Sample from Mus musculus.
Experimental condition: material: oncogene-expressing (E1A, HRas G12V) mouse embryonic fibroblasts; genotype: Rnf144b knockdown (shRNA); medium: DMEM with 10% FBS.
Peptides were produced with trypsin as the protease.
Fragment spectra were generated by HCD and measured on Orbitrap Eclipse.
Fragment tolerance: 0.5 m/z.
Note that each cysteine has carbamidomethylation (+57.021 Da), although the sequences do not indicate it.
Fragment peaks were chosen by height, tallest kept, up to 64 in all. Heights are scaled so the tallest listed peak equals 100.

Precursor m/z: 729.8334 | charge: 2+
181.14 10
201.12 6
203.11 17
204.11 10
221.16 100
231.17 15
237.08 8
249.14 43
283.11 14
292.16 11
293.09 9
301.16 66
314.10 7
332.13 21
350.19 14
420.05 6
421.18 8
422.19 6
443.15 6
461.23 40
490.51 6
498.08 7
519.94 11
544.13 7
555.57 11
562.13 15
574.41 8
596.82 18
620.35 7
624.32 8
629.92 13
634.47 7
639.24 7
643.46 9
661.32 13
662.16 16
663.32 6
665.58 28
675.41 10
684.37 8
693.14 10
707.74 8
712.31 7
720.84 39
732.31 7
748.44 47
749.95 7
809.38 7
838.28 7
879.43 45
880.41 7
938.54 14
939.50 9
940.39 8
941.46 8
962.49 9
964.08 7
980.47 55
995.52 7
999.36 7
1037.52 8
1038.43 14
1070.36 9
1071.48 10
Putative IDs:
1) TFTETMSSLCPGK | very strong, 99%
Precursor error: -0.6 ppm
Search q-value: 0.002
Protein: MYG1 exonuclease (Myg1, Q9JK81)
Measured neutral mass: 1457.652 Da
What each peak is:
ion	m/z
a2	221.16
y3	301.16
y9	980.47
y7	748.44
y8	879.43
b2	249.14
y4	461.23
prec-H2O²⁺	720.84
b3-H2O	332.13
y11-H2O²⁺	596.82
b2-H2O	231.17
b3	350.19
y3-H2O	283.11
y6	661.32
y10²⁺	555.57
y2	204.11
y9-H2O	962.49
y5	574.41
y8+i	880.41
y4-H2O	443.15